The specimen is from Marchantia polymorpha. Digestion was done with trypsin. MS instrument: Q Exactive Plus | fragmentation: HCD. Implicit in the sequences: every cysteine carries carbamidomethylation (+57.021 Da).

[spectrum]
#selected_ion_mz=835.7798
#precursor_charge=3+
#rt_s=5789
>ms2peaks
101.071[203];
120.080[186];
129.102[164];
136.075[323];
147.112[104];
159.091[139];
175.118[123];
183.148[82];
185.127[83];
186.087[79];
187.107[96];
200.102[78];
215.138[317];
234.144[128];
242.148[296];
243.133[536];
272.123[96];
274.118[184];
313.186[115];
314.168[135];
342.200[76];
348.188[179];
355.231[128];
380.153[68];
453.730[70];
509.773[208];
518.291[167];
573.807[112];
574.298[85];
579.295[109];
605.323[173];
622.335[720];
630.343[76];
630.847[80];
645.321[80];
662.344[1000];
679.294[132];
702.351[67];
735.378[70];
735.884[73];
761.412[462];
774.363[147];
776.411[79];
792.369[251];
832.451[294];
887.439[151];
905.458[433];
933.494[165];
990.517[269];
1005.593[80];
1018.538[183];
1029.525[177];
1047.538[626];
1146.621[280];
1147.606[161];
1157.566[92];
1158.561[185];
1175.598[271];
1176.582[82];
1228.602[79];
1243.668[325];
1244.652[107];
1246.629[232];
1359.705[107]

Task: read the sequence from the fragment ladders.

The precursor, m/z 835.7798 with charge state 3+, has neutral mass 2504.318 Da.

y series, C-terminal residue first, counted from water plus a proton (19.018):
y1 147.112: +128.094 = K
y2 234.144: +87.032 = S
y3 348.188: +114.044 = N
y5 518.291: +170.103 = maybe A + V, or G + L/I; order not shown
y6 605.323: +87.032 = S
y7 662.344: +57.021 = G
y8 761.412: +99.068 = V
y9 832.451: +71.039 = A
y10 933.494: +101.043 = T
y11 990.517: +57.023 = G
y12 1047.538: +57.021 = G
y13 1175.598: +128.060 = Q
y14 1246.629: +71.031 = A
y15 1359.705: +113.076 = L/I
Last y -> MH+ (whole peptide): 1145.62 = residues not identified by this step

b ladder from the N-terminus, baseline proton = 1.007:
b2 243.133: +242.126 = maybe E + L/I, or K + N; order not shown
b3 314.168: +71.035 = A
b(n) 679.294: +365.126 = residues not identified by this step
b(n) 792.369: +113.075 = L/I
b(n) 905.458: +113.089 = L/I
b(n) 1018.538: +113.080 = L/I

Joining the ladders at b 1018.538 and y 1359.705: 128.09 = Q

These steps get as far as (242.126 Da)A(365.126 Da)LLLQLAQGGTAVGS(170.103 Da)NSK, leaving the gaps open. L stands for leucine or isoleucine, which have the same mass.

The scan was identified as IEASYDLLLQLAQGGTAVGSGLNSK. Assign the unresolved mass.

The gap of 242.126 is IE, calculated 242.127.
The gap of 365.126 is SYD, calculated 365.122.
The gap of 170.103 is GL, calculated 170.106.
The whole peptide comes to 2504.312 Da, against 2504.318 measured.

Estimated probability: 99%
Annotation:
147.112,y1+
234.144,y2+
348.188,y3+
518.291,y5+
605.323,y6+
662.344,y7+
761.412,y8+
832.451,y9+
933.494,y10+
990.517,y11+
1047.538,y12+
1175.598,y13+
1246.629,y14+
1359.705,y15+
243.133,b2+
314.168,b3+
679.294,b6+
792.369,b7+
905.458,b8+
1018.538,b9+
129.102,y1-H2O+
645.321,y7-NH3+
1029.525,y12-H2O+
1158.561,y13-NH3+
579.295,y13-H2O++
735.378,y16-H2O++
735.884,y16-NH3++
774.363,b7-H2O+
887.439,b8-H2O+
215.138,a2+
185.127,int. LA
186.087,int. QG
200.102,int. AQ
242.148,int. LQ
313.186,int. QLA
342.200,int. DLL
355.231,int. LLQ
101.071,imm(Q)
136.075,imm(Y)